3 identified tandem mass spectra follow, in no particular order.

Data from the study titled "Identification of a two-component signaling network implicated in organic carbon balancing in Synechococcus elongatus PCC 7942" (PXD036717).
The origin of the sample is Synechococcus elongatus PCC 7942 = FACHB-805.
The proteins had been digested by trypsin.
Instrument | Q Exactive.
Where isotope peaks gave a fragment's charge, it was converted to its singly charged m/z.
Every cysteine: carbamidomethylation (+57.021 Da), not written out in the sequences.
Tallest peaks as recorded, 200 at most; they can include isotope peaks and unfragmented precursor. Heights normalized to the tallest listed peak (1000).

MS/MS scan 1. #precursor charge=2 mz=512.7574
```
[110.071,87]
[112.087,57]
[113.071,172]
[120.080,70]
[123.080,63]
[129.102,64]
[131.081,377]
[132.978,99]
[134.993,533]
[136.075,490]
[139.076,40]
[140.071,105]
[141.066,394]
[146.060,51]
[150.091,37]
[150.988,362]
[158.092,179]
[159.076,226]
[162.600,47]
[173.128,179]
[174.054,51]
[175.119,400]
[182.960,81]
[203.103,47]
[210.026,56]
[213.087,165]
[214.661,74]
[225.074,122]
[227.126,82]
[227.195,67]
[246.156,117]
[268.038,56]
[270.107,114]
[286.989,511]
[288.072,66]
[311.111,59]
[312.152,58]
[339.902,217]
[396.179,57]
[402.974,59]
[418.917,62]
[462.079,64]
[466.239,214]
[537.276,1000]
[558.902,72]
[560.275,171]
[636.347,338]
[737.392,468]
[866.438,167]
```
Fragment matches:
imm(R-NH3): 112.087
a2: 131.081
b2-H2O: 141.066
y1-NH3: 158.092
b2: 159.076
y1: 175.119
b3-H2O: 270.107
y3: 466.239
y4: 537.276
y5: 636.347
y6: 737.392
y7: 866.438
Best candidate: GTETVATW[Trp->Kynurenin]R (prob. 90%)
Modifications: oxidation to kynurenine on W8
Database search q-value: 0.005

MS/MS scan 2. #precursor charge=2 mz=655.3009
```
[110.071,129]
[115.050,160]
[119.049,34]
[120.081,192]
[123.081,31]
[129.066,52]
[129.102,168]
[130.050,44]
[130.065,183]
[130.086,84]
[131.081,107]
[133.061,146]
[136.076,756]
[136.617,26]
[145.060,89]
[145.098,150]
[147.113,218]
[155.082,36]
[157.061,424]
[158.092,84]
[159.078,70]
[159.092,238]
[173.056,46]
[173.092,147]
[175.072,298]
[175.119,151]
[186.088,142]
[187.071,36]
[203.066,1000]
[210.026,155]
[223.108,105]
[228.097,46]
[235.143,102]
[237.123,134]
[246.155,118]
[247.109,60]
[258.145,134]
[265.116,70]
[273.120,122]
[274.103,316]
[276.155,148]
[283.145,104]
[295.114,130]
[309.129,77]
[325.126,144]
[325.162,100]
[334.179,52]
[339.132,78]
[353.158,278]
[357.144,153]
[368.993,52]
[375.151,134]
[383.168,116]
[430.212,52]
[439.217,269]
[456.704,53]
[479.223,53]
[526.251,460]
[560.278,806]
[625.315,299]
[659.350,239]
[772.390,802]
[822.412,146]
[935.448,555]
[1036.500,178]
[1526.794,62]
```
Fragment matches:
imm(F): 120.081
y1-H2O: 129.102
y1-NH3: 130.086
imm(Y): 136.076
internal-AT-CO: 145.098
y1: 147.113
internal-AT-H2O: 155.082
internal-N[Deamidated]A-CO: 159.078
internal-AT: 173.092
a2: 175.072
internal-N[Deamidated]A: 187.071
b2: 203.066
internal-TY-CO: 237.123
internal-TY-H2O: 247.109
y2-H2O: 258.145
internal-TY: 265.116
b3: 274.103
y2: 276.155
internal-FVS: 334.179
b4-H2O: 357.144
b4: 375.151
y3: 439.217
y4: 526.251
y5: 625.315
y6: 772.390
y7: 935.448
y8: 1036.500
Best candidate: SN[Deamidated]ATYFVSYEK (prob. 99%)
Modifications: deamidation on N2
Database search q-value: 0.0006

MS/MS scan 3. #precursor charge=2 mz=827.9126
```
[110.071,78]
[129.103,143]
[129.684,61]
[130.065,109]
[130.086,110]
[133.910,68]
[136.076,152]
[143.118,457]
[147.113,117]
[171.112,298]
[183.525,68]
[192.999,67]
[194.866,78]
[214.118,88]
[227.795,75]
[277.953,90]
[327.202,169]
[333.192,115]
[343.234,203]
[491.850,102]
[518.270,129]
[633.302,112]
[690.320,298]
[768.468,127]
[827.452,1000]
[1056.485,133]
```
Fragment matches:
imm(H): 110.071
y1-H2O: 129.103
y1-NH3: 130.086
a2: 143.118
y1: 147.113
b2: 171.112
y2: 333.192
y4: 518.270
y5: 633.302
y6: 690.320
y10: 1056.485
Best candidate: AVLDSIGATHGN[Deamidated]GQWK (prob. 85%)
Modifications: deamidation on N12
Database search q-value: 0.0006